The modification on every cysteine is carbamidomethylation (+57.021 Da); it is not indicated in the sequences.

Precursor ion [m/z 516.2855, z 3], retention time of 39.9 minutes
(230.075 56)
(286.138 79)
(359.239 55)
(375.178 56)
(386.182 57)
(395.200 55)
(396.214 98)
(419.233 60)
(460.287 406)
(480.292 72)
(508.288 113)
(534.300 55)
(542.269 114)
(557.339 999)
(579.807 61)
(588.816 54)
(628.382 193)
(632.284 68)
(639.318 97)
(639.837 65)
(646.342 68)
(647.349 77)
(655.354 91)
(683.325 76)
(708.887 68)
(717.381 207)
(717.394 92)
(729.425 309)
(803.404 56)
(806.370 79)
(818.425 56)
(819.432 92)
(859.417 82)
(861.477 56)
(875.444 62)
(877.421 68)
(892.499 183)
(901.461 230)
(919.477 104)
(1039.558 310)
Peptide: LGVTHFYTAPTAIR (confidence 0.99)
Modified residues: none | Calculated monoisotopic mass: 1545.8304 Da | Share of listed intensity explained: 68% | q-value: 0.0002 | From protein: Acetate--CoA ligase (NEF87_005086, A0ABY6HZQ2) | Residues: 362-375 | Protein's organism: Candidatus Lokiarchaeum | Residues whose order the peaks leave open: G2-T4, A12-R14
Fragment ions: [(359.239, "y3"), (386.182, "THF internal"), (460.287, "y4"), (480.292, "a5"), (508.288, "b5"), (557.339, "y5"), (579.807, "y10-H2O^2"), (588.816, "y10^2"), (628.382, "y6"), (655.354, "b6"), (717.381, "y13^2"), (729.425, "y7"), (818.425, "b7"), (892.499, "y8"), (901.461, "b8-H2O"), (919.477, "b8"), (1039.558, "y9")]

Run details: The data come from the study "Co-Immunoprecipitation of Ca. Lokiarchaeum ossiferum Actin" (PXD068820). The biological source of the sample is Candidatus Lokiarchaeum ossiferum. Recorded for this sample: material: formaldehyde-crosslinked cell lysate; treatment: IgG beads (control); extract: immunoprecipitation, on-bead digest. Digested with trypsin. Measurements were performed with timsTOF HT as the instrument.